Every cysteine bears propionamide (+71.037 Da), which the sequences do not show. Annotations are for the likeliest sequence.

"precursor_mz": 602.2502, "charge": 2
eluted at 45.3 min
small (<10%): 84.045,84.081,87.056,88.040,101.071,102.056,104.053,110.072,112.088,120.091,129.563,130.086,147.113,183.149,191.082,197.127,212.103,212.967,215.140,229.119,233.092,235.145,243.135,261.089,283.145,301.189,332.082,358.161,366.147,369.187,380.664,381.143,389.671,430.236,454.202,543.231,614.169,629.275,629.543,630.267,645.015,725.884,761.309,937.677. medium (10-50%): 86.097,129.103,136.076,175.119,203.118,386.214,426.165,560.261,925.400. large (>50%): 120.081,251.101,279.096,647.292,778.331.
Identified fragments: [(175.12, "y1+ +R"), (386.21, "y3+ +PN"), (560.26, "y4+ +C"), (647.29, "y5+ +S"), (778.33, "y6+ +M"), (389.67, "y6++"), (925.40, "y7+ +F"), (279.10, "b2+ +DY"), (426.17, "b3+ +F"), (369.19, "y3-NH3+"), (543.23, "y4-NH3+"), (629.28, "y5-H2O+"), (630.27, "y5-NH3+"), (761.31, "y6-NH3+"), (380.66, "y6-H2O++"), (454.20, "y7-H2O++"), (261.09, "b2-H2O+"), (88.04, "a1+"), (251.10, "a2+"), (212.10, "int PN"), (366.15, "int FMS"), (87.06, "imm N"), (104.05, "imm M"), (112.09, "imm R-NH3"), (120.08, "imm F"), (136.08, "imm Y")]
Possible identities:
1) DYFMSCPNR - 99%
PTMs: only the fixed ones
Formula: C51H74N14O16S2
Calculated monoisotopic mass: 1202.4849 Da
Error: +0.8 ppm
Backbone bonds with an ion: 6 of 8
Protein: Hemopexin (HPX, Q3SZV7)
Location: 227-235
Protein's organism: Bos taurus
Residues whose order the peaks leave open: D1-Y2, P7-N8

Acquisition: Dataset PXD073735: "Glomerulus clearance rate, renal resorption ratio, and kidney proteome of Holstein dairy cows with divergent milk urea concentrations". Sample species: Bos taurus. Conditions of this sample: strain: German Holstein; material: kidney cortex and medulla; medium: total mixed ration, 15% crude protein. The proteins were cleaved with trypsin. The mass spectrometer used for acquisition was Q Exactive HF.